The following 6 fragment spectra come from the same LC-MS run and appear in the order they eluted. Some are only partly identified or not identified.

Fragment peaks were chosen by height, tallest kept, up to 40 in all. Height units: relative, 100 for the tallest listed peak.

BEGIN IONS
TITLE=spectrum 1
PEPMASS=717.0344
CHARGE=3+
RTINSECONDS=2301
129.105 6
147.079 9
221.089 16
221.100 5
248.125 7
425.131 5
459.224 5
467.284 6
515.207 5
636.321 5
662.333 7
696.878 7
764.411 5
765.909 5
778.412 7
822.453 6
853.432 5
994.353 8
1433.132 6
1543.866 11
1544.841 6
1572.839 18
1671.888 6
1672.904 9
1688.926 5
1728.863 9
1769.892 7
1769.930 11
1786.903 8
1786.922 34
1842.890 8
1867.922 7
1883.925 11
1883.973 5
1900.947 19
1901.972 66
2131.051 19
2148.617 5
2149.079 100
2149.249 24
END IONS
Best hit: RPGRGEPRFISVGYVDDTQ [80%] / other [20%]
Identified fragments: {"147.079": "y1", "248.125": "y2", "467.284": "b4", "1572.839": "b14", "1671.888": "b15", "1786.922": "b16", "1901.972": "b17", "636.321": "b6-NH3", "696.878": "b13-NH3^2", "778.412": "b14-NH3^2", "1769.892": "b16-NH3", "1883.973": "b17-H2O", "1544.841": "a14", "2149.079": "precursor", "1672.904": "b15 M+1"}

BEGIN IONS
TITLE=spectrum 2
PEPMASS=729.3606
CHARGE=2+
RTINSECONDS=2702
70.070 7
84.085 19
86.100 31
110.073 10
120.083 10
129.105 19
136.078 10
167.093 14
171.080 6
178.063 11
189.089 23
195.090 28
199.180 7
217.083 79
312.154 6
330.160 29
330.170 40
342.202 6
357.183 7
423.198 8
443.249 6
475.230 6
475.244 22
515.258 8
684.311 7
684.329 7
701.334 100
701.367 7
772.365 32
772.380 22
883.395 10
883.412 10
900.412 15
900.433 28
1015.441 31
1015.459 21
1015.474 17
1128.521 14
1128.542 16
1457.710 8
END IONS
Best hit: SELLDQAPEGRGW [99%]
Matched intensity: 52%; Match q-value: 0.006
Identified fragments: {"475.244": "y4", "701.334": "y6", "772.380": "y7", "900.433": "y8", "1015.459": "y9", "1128.542": "y10", "217.083": "b2", "330.170": "b3", "443.249": "b4", "684.311": "y6-NH3", "883.412": "y8-NH3", "312.154": "b3-H2O", "189.089": "a2", "1457.710": "precursor", "342.202": "int LLD"}

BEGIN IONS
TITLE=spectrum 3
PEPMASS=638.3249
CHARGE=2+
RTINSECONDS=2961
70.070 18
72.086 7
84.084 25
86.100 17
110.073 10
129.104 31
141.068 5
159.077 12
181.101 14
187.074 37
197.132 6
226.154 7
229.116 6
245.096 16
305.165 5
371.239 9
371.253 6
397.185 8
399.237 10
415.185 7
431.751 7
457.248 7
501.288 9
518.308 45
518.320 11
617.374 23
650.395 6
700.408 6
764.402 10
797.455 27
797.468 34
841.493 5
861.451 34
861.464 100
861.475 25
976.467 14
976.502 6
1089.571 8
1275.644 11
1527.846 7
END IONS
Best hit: GELDPM[Oxidation]VPVRF [99%]
Matched intensity: 51%; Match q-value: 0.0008
Identified fragments: {"518.308": "y4", "617.374": "y5", "764.402": "y6", "861.464": "y7", "976.502": "y8", "1089.571": "y9", "187.074": "b2", "415.185": "b4", "305.165": "y2-NH3", "501.288": "y4-NH3", "797.468": "y7-CH4SO", "159.077": "a2", "1275.644": "precursor", "229.116": "int LD", "245.096": "int PM[Oxidation]"}

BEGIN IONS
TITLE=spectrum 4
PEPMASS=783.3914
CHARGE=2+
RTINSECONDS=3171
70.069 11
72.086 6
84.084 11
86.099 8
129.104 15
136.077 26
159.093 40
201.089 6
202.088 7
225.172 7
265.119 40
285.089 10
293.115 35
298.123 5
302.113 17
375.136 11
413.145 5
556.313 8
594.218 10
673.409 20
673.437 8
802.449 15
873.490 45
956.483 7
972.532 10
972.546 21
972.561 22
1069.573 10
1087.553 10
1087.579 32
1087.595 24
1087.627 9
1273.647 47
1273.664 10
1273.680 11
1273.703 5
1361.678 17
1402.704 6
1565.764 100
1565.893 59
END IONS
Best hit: YEWDVAEARKIW [99%]
Matched intensity: 57%; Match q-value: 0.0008
Identified fragments: {"673.409": "y5", "802.449": "y6", "873.490": "y7", "972.561": "y8", "1087.595": "y9", "1273.664": "y10", "1402.704": "y11", "293.115": "b2", "594.218": "b4", "1361.678": "b11", "1069.573": "y9-H2O", "265.119": "a2", "1565.764": "precursor", "302.113": "int WD", "136.077": "Y immonium", "159.093": "W immonium"}

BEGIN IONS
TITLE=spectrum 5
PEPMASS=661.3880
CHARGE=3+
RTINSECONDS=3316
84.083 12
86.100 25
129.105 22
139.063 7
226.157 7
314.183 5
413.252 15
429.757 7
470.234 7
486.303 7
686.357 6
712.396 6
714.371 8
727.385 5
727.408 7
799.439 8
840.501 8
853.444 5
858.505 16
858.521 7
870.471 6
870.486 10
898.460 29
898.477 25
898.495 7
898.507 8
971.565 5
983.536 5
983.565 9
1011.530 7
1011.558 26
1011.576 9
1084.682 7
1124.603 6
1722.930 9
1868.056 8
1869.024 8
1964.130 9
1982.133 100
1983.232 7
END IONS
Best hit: SPERPFLAILGGAKVADKI [90%]
Matched intensity: 50%; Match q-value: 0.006
Identified fragments: {"858.505": "y9", "429.757": "y9^2", "486.303": "y10^2", "1084.682": "y11", "470.234": "b4", "714.371": "b6", "898.477": "b8", "1011.558": "b9", "1722.930": "b17", "840.501": "y9-H2O", "870.486": "a8", "983.565": "a9", "1982.133": "precursor", "314.183": "int GGAK"}

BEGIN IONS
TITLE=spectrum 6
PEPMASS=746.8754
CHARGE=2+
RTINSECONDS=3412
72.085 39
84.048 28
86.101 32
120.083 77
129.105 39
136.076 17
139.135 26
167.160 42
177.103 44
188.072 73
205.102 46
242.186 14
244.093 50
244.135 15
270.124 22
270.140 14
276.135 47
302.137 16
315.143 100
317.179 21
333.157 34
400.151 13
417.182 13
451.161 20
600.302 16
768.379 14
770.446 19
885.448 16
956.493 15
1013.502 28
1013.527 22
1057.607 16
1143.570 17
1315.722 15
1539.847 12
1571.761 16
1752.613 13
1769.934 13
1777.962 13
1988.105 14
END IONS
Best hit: NEIKDSVVAGFQW [90%]
Matched intensity: 37%; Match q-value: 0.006
Identified fragments: {"333.157": "y2", "244.093": "b2", "600.302": "b5", "956.493": "b9", "1013.527": "b10", "315.143": "y2-H2O", "768.379": "b7-H2O", "1143.570": "b11-NH3", "276.135": "int AGF", "302.137": "int DSV", "120.083": "F immonium"}

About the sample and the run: The sample was obtained from Homo sapiens. Recorded for this sample: strain: LCL 721.220; material: B-lymphoblast cell line; genotype: HLA-B*44:02 with tapasin; extract: MHC class I immunoaffinity purified peptides, acid eluted; fraction: 8. The peptides were analyzed without enzymatic digestion. Mass spectrometer used: TripleTOF 5600.